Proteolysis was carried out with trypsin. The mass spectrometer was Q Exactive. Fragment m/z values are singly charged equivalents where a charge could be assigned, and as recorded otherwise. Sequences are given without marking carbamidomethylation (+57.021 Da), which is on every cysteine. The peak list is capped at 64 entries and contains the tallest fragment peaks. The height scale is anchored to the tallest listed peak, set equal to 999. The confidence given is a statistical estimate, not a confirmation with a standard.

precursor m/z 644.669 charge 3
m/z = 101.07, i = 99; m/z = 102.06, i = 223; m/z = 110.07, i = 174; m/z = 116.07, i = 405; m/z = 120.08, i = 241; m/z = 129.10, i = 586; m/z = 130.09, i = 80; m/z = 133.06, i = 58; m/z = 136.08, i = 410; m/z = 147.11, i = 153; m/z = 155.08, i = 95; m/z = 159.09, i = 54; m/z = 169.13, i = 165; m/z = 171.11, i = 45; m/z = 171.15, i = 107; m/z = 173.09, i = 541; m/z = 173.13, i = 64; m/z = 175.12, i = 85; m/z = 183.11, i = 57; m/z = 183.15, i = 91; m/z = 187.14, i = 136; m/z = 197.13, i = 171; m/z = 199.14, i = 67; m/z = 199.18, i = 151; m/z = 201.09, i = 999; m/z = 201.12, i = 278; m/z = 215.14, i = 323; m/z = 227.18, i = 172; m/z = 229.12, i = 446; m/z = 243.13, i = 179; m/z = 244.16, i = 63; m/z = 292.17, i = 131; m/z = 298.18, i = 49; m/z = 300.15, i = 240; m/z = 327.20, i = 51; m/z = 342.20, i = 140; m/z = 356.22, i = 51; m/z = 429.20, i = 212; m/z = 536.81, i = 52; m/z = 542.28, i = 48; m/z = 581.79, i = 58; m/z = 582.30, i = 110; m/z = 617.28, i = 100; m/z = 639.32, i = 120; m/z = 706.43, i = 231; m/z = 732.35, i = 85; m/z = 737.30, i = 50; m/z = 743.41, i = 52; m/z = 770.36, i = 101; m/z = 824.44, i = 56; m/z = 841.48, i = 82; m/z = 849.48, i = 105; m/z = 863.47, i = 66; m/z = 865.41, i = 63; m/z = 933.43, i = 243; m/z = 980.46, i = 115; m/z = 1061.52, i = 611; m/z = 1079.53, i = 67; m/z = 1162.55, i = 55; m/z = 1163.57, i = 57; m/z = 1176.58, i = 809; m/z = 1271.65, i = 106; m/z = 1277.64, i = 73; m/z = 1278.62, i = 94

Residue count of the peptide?
17 amino acid residues.

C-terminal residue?
P, that is, proline.

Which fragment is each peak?
y1 +P 116.07, y2 +K 244.16, y6 732.35, y8 +TF 980.46, y9 +V 1079.53, y10 +P 1176.58, y11 +T 1277.64, y11^2 639.32, b2 +AE 201.09, b3 +V 300.15, b4 +E 429.20, b5 +I 542.28, y9-H2O 1061.52, a2 173.09, internal-PV-CO 169.13, internal-VT-CO 173.13, internal-VT-H2O 183.11, internal-LT-CO 187.14, internal-PV 197.13, internal-IL-CO 199.18, internal-VT 201.12, internal-LT 215.14, internal-IL 227.18, internal-EV 229.12, internal-EI 243.13, internal-YK 292.17, internal-TPV 298.18, internal-VEI 342.20, internal-EIL 356.22, imm(E) 102.06, imm(H) 110.07, imm(F) 120.08, imm(Y) 136.08

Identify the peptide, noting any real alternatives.
AEVEILTPVTFHGMYKP
Confidence: 99%

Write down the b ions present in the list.
b2, b3, b4 and b5.